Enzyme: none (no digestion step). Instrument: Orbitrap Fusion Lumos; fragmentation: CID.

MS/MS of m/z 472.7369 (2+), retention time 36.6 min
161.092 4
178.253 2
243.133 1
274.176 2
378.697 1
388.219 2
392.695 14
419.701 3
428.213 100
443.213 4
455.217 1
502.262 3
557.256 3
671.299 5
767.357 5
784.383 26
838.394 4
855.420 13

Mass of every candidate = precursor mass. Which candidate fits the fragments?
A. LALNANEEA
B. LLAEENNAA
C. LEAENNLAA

Answer: C

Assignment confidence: 99%
Fragment assignments: b7 at 784.383, b8 at 855.420, b6 at 671.299, b7-NH3 at 767.357, y2 at 161.092, b4 at 443.213, b8-NH3 at 838.394, y5 at 502.262, b5 at 557.256, y4 at 388.219, y3 at 274.176, b2 at 243.133